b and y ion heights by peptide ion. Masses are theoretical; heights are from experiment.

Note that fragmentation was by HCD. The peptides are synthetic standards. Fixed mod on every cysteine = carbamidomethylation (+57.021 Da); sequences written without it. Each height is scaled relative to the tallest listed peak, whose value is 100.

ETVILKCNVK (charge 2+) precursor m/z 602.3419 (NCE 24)
147.113 30 y1
231.098 27 b2
330.166 53 b3
437.763 24 y7^2+
443.250 39 b4
487.297 84 y8^2+
520.255 42 y4
537.821 47 y9^2+
556.334 14 b5
648.350 72 y5
761.434 100 y6
874.518 84 y7
958.503 12 b8
973.586 25 y8
1057.571 31 b9

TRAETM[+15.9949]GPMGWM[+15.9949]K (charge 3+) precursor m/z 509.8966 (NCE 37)
147.113 100 y1
294.148 48 y2
329.193 16 b3
353.663 5 b6^2+
382.174 5 b7^2+
383.175 9 y6^2+
458.236 56 b4
480.228 21 y3
537.249 53 y4
559.283 98 b5
668.289 33 y5
706.319 16 b6
763.340 62 b7
765.342 23 y6
822.364 22 y7

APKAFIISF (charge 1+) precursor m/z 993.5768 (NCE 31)
169.097 11 b2
297.192 19 b3
368.229 34 b4
515.298 65 b5
628.382 100 b6
741.466 65 b7
828.498 21 b8

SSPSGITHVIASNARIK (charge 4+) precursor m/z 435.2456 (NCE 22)
147.113 2 y1
175.071 15 b2
260.197 1 y2
436.769 3 y8^2+
460.609 3 y13^3+
486.303 1 y9^2+
489.619 7 y14^3+
521.970 100 y15^3+
550.981 1 y16^3+
601.378 1 y5
605.357 1 y11^2+
688.410 1 y6
690.410 5 y13^2+
733.926 8 y14^2+
759.447 2 y7
872.531 2 y8

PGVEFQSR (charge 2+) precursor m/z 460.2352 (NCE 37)
155.081 30 b2
175.119 100 y1
254.150 5 b3
262.151 4 y2
383.198 10 y6^2+
390.210 5 y3
537.278 16 y4
666.321 18 y5
745.352 4 b7
765.389 7 y6
822.410 38 y7

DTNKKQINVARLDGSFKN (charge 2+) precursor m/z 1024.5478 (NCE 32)
217.082 15 b2
261.156 25 y2
331.125 9 b3
408.224 7 y3
459.220 7 b4
552.278 33 y5
587.315 27 b5
667.305 5 y6
715.373 29 b6
748.913 14 b13^2+
780.389 7 y7
795.442 10 y14^2+
820.939 9 b15^2+
828.457 17 b7
859.489 8 y15^2+
894.474 22 b16^2+
916.510 9 y16^2+
936.490 8 y8
958.521 100 b17^2+
967.034 31 y17^2+
1007.527 48 y9
1041.569 6 b9
1106.595 10 y10
1220.638 36 y11
1268.707 7 b11
1333.722 34 y12
1381.791 5 b12
1461.781 40 y13
1496.818 26 b13
1589.876 26 y14
1787.940 5 b16

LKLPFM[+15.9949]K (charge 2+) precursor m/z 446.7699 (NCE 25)
147.113 4 y1
242.186 44 b2
294.148 6 y2
326.180 1 y5^2+
355.270 24 b3
373.717 1 b6^2+
390.228 24 y6^2+
441.217 5 y3
538.269 77 y4
599.392 1 b5
651.353 100 y5
746.427 2 b6
779.448 9 y6

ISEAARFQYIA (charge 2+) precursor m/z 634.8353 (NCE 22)
201.123 8 b2
203.139 22 y2
366.202 8 y3
452.238 14 b8^2+
533.769 100 b9^2+
590.311 38 b10^2+
628.341 6 b6
775.410 5 b7
797.430 6 y6
868.468 8 y7
903.468 29 b8
939.505 7 y8
1066.532 86 b9
1068.547 12 y9
1155.579 10 y10

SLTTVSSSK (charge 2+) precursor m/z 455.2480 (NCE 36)
147.113 35 y1
201.123 66 b2
234.145 34 y2
302.171 12 b3
321.177 44 y3
408.209 100 y4
507.277 57 y5
608.325 43 y6
709.373 88 y7

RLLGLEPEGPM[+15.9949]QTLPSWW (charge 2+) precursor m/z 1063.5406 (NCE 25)
270.192 1 b2
383.277 3 b3
391.176 14 y2
440.298 1 b4
478.208 1 y3
553.382 6 b5
575.261 100 y4
682.425 28 b6
688.345 8 y5
719.872 6 b13^2+
776.414 12 b14^2+
789.393 1 y6
824.940 4 b15^2+
868.456 5 b16^2+
908.520 7 b8
917.452 1 y7
961.496 13 b17^2+
965.541 4 b9
1161.540 2 y9
1209.630 1 b11
1218.561 3 y10
1337.688 3 b12
1438.736 4 b13
1444.657 8 y12
1551.820 46 b14

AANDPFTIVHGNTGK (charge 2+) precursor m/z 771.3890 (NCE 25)
143.081 7 b2
147.113 2 y1
204.134 6 y2
257.124 8 b3
305.182 5 y3
372.151 36 b4
419.225 3 y4
469.204 4 b5
476.246 19 y5
537.291 1 y10^2+
585.817 100 y11^2+
613.305 30 y6
616.273 4 b6
643.330 17 y12^2+
700.352 31 y13^2+
712.374 33 y7
717.320 4 b7
735.870 10 y14^2+
825.458 16 y8
830.404 6 b8
926.505 17 y9
929.473 7 b9
1066.532 11 b10
1073.574 12 y10
1123.553 2 b11
1170.627 70 y11
1237.596 3 b12
1285.654 9 y12
1338.644 3 b13
1399.696 2 y13

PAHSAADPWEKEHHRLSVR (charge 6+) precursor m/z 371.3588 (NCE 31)
153.582 8 b3^2+
169.097 5 b2
175.119 73 y1
197.098 17 b4^2+
232.616 34 b5^2+
256.493 18 y6^3+
268.135 18 b6^2+
274.187 3 y2
302.179 15 y7^3+
306.156 30 b3
315.706 26 y5^2+
325.648 61 b7^2+
345.193 3 y8^3+
361.219 12 y3
374.175 2 b8^2+
384.235 100 y6^2+
387.892 14 y9^3+
393.188 19 b4
430.906 20 y10^3+
452.765 73 y7^2+
464.225 21 b5
474.303 21 y4
492.932 28 y11^3+
517.286 81 y8^2+
525.283 14 y12^3+
535.262 18 b6
581.334 45 y9^2+
645.855 42 y10^2+
650.289 27 b7
738.895 10 y11^2+